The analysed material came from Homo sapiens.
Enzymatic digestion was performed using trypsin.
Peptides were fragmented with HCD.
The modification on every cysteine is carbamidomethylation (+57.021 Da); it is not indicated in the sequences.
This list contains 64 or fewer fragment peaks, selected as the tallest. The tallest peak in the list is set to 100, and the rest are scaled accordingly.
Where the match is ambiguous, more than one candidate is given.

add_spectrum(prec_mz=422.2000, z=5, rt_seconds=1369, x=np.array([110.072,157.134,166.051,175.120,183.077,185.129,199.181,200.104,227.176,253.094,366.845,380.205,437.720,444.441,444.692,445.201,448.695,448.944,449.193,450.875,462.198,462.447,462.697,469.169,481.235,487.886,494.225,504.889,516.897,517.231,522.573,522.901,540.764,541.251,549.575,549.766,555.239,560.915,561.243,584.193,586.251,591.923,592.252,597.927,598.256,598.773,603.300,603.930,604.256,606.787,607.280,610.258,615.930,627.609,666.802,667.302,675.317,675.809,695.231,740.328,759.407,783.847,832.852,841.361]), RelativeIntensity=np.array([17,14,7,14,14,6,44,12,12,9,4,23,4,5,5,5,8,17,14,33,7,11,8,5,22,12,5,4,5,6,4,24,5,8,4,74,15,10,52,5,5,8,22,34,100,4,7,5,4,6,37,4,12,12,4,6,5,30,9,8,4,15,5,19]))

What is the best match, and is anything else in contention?
LLAQDSEHN(deam)HSDRNWQR, probability 99%

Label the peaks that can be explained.
175.12 (y1) | 603.30 (y4) | 759.41 (y5) | 380.21 (y5 2+) | 437.72 (y6 2+) | 481.24 (y7 2+) | 549.77 (y8 2+) | 366.85 (y8 3+) | 607.28 (y9 2+) | 675.81 (y10 2+) | 450.88 (y10 3+) | 740.33 (y11 2+) | 783.85 (y12 2+) | 522.90 (y12 3+) | 841.36 (y13 2+) | 561.24 (y13 3+) | 603.93 (y14 3+) | 627.61 (y15 3+) | 227.18 (b2) | 540.76 (y8-H2O 2+) | 541.25 (y8-NH3 2+) | 666.80 (y10-H2O 2+) | 667.30 (y10-NH3 2+) | 832.85 (y13-NH3 2+) | 199.18 (a2) | 157.13 (int(LA-CO)) | 185.13 (int(LA)) | 200.10 (int(AQ)) | 253.09 (int(HN(deam))) | 469.17 (int(DSEH)) | 110.07 (imm H)

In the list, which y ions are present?
y1, y4, y5, y6, y7, y8, y9, y10, y11, y12, y13, y14 and y15.

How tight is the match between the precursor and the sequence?
Theory gives m/z 422.1998; the error is then +0.4 ppm.